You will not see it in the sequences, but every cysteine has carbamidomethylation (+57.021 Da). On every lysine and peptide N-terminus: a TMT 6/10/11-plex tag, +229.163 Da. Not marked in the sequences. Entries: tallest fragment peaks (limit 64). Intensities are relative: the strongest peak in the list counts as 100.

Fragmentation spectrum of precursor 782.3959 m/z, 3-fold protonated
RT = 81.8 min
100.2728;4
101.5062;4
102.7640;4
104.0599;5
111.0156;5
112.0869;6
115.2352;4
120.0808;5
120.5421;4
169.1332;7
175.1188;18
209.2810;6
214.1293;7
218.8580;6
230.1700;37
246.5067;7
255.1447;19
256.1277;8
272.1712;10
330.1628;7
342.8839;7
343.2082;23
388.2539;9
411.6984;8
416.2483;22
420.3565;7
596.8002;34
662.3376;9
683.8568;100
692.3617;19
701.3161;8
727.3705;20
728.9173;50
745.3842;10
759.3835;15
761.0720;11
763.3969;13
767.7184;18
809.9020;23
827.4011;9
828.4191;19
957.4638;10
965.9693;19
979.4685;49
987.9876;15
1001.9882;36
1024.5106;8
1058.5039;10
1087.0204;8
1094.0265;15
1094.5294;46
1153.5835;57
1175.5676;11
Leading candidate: WFEATDGRPVETPTGEAPR (high)
Modifications: only the fixed ones | Chemical formula: C101[13C]4H158N27[15N]O33 | Mass error: +0.3 ppm | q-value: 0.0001 | Protein: PH domain-containing protein (DEF6, A0ABI8A342) | Protein positions: 261-279 | Neutral mass: 2344.166 Da
Peak assignments:
175.1188,y1 +R
272.1712,y2 +P
343.2082,y3 +A
727.3705,y7
828.4191,y8 +T
957.4638,y9 +E
1153.5835,y11 +PV
683.8568,y13++ +GR
416.2483,b1 +W
692.3617,b3 +FE
763.3969,b4 +A
979.4685,b6 +TD
596.8002,b8++ +GR
759.3835,b11++ +PVE
809.9020,b12++ +T
1001.9882,b16++
255.1447,y2-NH3
745.3842,b4-H2O
1175.5676,b8-NH3
388.2539,a1
214.1293,int(GR)
256.1277,int(PTG)
330.1628,int(VET)
112.0869,immonium R-NH3
120.0808,immonium F
230.1700,whole tag

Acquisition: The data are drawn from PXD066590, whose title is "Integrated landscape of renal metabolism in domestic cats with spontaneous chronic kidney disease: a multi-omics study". The biological source of the sample is Felis catus. Sample conditions: material: kidney medulla. Enzymatic digestion was performed using trypsin. The instrument in this experiment was Orbitrap Fusion Lumos.